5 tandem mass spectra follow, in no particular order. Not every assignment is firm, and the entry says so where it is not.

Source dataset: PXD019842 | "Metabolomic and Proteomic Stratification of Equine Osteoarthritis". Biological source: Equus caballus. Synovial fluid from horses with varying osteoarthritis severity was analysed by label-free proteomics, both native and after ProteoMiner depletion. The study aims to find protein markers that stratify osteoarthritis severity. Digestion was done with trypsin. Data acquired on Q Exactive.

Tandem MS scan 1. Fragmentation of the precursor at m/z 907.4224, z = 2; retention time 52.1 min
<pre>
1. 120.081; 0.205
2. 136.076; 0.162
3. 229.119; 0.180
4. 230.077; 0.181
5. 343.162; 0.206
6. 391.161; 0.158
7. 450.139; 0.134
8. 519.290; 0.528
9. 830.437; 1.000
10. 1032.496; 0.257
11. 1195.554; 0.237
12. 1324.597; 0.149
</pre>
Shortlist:
  IDNFEYSDPVDGSISR (90%)
Interpreted peaks: Imm-F (120.081), Imm-Y (136.076), b2 (229.119), DN internal (230.077), b3 (343.162), NFE internal (391.161), y5 (519.290), y8 (830.437), y10 (1032.496), y11 (1195.554), y12 (1324.597)

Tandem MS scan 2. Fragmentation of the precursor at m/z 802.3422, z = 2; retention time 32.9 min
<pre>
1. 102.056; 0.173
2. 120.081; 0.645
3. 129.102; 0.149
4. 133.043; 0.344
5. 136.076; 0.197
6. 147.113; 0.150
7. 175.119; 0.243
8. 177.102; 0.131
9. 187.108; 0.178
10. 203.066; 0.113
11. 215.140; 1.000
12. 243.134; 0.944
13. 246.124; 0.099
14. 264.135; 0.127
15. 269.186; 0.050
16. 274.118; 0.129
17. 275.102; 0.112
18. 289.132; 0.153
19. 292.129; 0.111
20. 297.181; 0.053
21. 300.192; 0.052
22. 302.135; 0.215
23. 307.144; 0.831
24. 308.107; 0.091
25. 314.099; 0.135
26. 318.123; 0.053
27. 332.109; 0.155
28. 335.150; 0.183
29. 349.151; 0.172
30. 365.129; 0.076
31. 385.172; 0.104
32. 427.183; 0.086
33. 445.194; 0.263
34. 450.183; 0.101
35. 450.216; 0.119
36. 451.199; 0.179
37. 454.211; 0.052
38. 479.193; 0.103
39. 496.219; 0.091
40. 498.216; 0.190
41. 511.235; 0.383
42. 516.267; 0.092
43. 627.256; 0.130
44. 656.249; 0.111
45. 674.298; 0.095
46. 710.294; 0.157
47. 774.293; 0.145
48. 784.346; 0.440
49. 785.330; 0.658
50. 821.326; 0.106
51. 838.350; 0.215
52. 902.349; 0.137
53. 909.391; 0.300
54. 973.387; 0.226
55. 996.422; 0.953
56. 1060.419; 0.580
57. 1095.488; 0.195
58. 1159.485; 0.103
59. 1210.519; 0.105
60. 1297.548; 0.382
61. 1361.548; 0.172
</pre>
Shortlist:
  LESDVSAQM[Oxidation]EYC[Carbamidomethyl]R (99%)
Interpreted peaks: Imm-E (102.056), Imm-C(cam) (133.043), Imm-Y (136.076), y1 (175.119), a2 (215.140), b2 (243.134), SDV internal (302.135), ESD-H2O internal (314.099), y2-NH3 (318.123), ESD internal (332.109), y2 (335.150), b4-H2O (427.183), b4 (445.194), y3 (498.216), y4 (627.256), y5-CH4SO (710.294), y5 (774.293), y6-CH4SO (838.350), y6 (902.349), y7-CH4SO (909.391), y7 (973.387), y8-CH4SO (996.422), y8 (1060.419), y9-CH4SO (1095.488), y9 (1159.485), y10-CH4SO (1210.519), y11-CH4SO (1297.548), y11 (1361.548)

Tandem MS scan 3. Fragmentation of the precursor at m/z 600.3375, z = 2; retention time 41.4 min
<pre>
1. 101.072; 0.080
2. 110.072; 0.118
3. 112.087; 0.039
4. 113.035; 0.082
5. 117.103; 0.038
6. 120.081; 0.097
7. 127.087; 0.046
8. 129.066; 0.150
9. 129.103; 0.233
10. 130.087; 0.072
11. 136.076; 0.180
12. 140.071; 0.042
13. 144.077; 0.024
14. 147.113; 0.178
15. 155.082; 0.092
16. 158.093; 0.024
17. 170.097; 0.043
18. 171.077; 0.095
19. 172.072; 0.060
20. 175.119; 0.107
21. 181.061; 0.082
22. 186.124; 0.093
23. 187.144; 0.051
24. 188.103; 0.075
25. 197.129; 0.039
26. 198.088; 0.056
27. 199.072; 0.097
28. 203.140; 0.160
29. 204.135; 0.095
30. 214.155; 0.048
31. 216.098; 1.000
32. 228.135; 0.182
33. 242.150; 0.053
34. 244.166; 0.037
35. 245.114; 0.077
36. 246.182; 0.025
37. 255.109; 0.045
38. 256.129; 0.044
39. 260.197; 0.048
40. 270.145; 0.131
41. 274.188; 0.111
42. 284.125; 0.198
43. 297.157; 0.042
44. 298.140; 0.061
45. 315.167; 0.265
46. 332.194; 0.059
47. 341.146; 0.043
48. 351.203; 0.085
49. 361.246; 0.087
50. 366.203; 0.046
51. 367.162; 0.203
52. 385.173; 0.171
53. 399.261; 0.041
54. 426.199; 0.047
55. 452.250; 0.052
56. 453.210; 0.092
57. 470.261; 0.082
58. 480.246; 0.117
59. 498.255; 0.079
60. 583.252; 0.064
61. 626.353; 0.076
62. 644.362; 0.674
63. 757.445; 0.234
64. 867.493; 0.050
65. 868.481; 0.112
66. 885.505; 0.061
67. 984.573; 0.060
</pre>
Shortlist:
  TNVQLPGETIK (99%)
Interpreted peaks: Imm-Q (101.072), PG-CO internal (127.087), y1-H2O (129.103), y1-NH3 (130.087), y1 (147.113), PG internal (155.082), a2 (188.103), b2-H2O (198.088), b2-NH3 (199.072), QL-CO internal (214.155), b2 (216.098), VQ internal (228.135), QL internal (242.150), y2 (260.197), PGE internal (284.125), b3-H2O (297.157), b3-NH3 (298.140), b3 (315.167), y3 (361.246), PGET internal (385.173), b4-NH3 (426.199), PGETI internal (498.255), y6-H2O (626.353), y6 (644.362), y7 (757.445), y8-H2O (867.493), y8-NH3 (868.481), y8 (885.505), y9 (984.573)

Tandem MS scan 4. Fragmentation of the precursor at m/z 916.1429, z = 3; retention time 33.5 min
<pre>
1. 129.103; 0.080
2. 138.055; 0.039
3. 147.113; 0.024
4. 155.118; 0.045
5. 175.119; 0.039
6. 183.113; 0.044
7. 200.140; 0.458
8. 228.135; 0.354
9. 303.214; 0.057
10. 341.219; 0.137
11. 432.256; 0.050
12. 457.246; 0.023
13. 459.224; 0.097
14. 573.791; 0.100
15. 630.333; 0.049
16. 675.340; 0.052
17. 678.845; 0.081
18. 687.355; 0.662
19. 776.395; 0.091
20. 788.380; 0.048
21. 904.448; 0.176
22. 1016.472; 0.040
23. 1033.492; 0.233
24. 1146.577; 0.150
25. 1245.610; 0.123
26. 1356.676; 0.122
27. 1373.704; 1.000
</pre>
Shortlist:
  ESEATSVTERGILDLNLRNC[Carbamidomethyl]LIDK (50%)
  LGGFGSRSLC[Carbamidomethyl]AVGSPRVAVSC[Carbamidomethyl]GWPLR (5%)
More than one sequence is compatible with the scan.
Interpreted peaks for the leading candidate: y1-H2O (129.103), y1 (147.113), LN-CO internal (200.140), LN internal (228.135), LNL internal (341.219), y5-H2O (630.333), b13-NH3++ (678.845), b13++ (687.355), b13-NH3 (1356.676), b13 (1373.704)

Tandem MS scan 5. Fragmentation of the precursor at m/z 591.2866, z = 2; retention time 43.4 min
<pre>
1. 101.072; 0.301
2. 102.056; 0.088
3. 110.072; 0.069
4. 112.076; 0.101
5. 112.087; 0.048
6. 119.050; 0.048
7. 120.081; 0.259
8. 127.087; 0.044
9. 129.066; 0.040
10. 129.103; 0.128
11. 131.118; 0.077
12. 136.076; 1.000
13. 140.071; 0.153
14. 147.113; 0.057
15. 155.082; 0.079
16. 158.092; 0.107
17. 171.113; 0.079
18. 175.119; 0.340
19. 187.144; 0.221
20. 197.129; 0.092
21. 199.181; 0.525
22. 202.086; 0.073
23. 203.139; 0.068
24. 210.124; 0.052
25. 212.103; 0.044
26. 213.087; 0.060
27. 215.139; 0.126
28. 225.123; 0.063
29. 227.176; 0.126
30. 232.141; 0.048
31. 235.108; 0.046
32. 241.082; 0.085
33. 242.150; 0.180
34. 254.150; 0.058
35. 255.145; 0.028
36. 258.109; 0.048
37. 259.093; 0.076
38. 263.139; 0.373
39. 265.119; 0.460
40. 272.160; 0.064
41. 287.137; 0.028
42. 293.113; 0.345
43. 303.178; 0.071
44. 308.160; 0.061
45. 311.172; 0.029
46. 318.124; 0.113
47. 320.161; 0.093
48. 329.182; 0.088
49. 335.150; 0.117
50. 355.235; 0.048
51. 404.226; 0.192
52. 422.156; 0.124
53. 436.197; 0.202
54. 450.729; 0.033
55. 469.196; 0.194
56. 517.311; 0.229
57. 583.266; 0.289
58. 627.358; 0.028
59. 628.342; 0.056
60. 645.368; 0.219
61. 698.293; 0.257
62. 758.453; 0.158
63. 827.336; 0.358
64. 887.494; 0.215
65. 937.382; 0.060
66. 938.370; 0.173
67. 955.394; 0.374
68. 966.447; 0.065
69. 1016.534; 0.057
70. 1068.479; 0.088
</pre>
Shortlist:
  ILQEDFTC[Carbamidomethyl]R (99%)
Interpreted peaks: Imm-Q (101.072), Imm-E (102.056), Imm-R-NH3 (112.087), Imm-F (120.081), y1-NH3 (158.092), y1 (175.119), a2 (199.181), b2 (227.176), y2-NH3 (318.124), y2 (335.150), b3 (355.235), y3 (436.197), y7-H2O++ (469.196), y4 (583.266), y5 (698.293), y6 (827.336), y7-H2O (937.382), y7-NH3 (938.370), y7 (955.394), y8 (1068.479)
Likely co-fragmented peptide: YEELQITAGR (2+), giving y2 (232.141), b2 (293.113), y3 (303.178), y4 (404.226), b3 (422.156), y5 (517.311), y6 (645.368), y7 (758.453), y8 (887.494), y9 (1016.534)